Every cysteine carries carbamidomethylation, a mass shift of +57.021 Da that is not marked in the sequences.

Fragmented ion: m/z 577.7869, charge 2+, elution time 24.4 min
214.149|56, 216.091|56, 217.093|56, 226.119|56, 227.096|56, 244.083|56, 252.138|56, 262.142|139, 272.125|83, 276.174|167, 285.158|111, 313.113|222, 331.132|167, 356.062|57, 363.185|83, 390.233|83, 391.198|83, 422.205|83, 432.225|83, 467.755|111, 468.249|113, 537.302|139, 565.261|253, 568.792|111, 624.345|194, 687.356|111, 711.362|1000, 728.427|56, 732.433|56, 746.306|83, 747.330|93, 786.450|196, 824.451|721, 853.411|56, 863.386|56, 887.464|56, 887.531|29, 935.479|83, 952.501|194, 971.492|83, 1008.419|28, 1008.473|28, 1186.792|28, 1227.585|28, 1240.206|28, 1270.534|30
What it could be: {"DSQISSFKDK": "very strong, 99%"}
Mods: none
Calculated monoisotopic mass: 1153.5615 Da
Error: -2.0 ppm
Explained intensity: 58%
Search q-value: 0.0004
Residues whose order the peaks leave open: D1-S2
Fragment ions:
y2 262.142
y3 390.233
y4 537.302
y5 624.345
y6 711.362
y7 824.451
y8 952.501
b9 1008.473
y8-NH3 935.479
y8-H2O++ 467.755
y8-NH3++ 468.249
b3-H2O 313.113
b7-H2O 747.330
prec-H2O++ 568.792
internal-FKD 391.198

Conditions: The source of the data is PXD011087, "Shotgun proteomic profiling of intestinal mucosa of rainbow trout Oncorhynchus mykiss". Source organism: Oncorhynchus mykiss. Rainbow trout were bath-exposed to Yersinia ruckeri biotype 1 (CSF007-82) or biotype 2 (A7959-11), or mock-exposed to sterile broth, and the posterior intestinal mucosa was sampled to profile proteome changes. Pools of three fish form three biological replicates per group; these runs are the information-dependent acquisition runs at 3 days post exposure. Recorded for this sample: material: posterior intestinal mucosa; treatment: Yersinia ruckeri biotype 2 (A7959-11) bath exposure; time: 3 days post exposure; extract: FASP tryptic digest. Proteolytic enzyme: trypsin. The mass spectrometer used for acquisition was TripleTOF 5600.